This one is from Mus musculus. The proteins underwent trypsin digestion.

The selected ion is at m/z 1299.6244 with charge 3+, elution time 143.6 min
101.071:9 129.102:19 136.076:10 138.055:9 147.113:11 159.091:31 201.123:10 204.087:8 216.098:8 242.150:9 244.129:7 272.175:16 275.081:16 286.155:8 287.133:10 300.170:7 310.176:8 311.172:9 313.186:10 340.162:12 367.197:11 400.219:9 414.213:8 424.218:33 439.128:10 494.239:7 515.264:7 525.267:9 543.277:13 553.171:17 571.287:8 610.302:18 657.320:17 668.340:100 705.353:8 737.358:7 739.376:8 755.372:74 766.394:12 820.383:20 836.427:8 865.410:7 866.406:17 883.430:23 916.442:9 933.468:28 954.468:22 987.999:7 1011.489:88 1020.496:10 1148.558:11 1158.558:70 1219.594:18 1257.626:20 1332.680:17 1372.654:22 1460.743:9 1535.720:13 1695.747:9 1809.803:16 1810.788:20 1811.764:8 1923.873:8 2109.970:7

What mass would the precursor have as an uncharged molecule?
3895.851 Da = 3 × (m/z − 1.00728).

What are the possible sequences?
1. DLDKANYLSQALQAGTVWINC(+57.02)YDVFGAQSPFGGYK 99%

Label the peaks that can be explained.
101.071 (Imm-Q), 129.102 (y1-H2O), 136.076 (Imm-Y), 147.113 (y1), 159.091 (Imm-W), 201.123 (a2), 216.098 (SQ internal), 242.150 (LQ internal), 244.129 (DK internal), 272.175 (WI-CO internal), 275.081 (NC(+57.02) internal), 286.155 (VW internal), 287.133 (SQA internal), 300.170 (WI internal), 310.176 (y2), 313.186 (QAL internal), 367.197 (y3), 400.219 (LSQA internal), 414.213 (WIN internal), 424.218 (y4), 439.128 (C(+57.02)YD internal), 525.267 (b5-H2O), 543.277 (b5), 553.171 (NC(+57.02)YD internal), 571.287 (y5), 610.302 (b11 2+), 657.320 (b6), 668.340 (y6), 737.358 (y7-H2O), 755.372 (y7), 766.394 (b14 2+), 820.383 (b7), 836.427 (b16-H2O 2+), 866.406 (y8-NH3), 883.430 (y8), 916.442 (b8-NH3), 933.468 (b8), 954.468 (y9), 987.999 (b18 2+), 1011.489 (y10), 1020.496 (b9), 1148.558 (b10), 1158.558 (y11), 1219.594 (b11), 1257.626 (y12), 1332.680 (b12), 1372.654 (y13), 1460.743 (b13), 1535.720 (y14), 1695.747 (y15), 1809.803 (y16)

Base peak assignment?
That peak, m/z 668.340, is y6: the last 6 residues (PFGGYK), charge 1+.

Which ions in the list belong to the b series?
b5, b6, b7, b8, b9, b10, b11, b12, b13, b14 and b18.

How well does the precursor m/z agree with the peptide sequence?
The computed m/z is 1299.6245; the error is therefore -0.1 ppm.